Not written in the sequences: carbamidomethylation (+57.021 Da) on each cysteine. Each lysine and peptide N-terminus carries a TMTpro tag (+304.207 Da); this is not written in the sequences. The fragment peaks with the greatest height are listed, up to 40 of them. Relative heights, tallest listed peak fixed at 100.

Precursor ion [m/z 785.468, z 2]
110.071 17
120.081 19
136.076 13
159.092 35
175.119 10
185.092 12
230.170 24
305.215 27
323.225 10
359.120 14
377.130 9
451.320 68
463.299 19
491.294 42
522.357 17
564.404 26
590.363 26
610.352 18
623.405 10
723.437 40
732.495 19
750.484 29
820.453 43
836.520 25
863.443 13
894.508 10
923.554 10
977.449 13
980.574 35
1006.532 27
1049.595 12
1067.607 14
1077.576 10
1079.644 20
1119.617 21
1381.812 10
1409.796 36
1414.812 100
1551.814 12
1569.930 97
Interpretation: WVTEWLK (confidence 98%)
Mods: only the fixed ones
Chemical formula: C64[13C]14H118N12[15N]4O17
Share of listed intensity explained: 51%
Residues the ladder does not order: T3-E4
Explained peaks: imm W (159.09), cleaved tag (305.22), y1 (451.32), a1 (463.30), b1 (491.29), y2 (564.40), b2 (590.36), y3 (750.48), b4 (820.45), y5 (980.57), b5 (1006.53), y6 (1079.64), b6 (1119.62), prec (1569.93)

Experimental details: The sample is from Rattus norvegicus. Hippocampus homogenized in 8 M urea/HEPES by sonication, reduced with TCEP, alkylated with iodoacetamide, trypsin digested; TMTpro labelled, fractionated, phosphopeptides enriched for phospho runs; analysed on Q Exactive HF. Sample details: material: hippocampus; time: young adult (8 weeks old at start); tmt mix: ethanol gavage and water gavage rats; fraction: 19. Digest: trypsin. These spectra were measured on Q Exactive HF.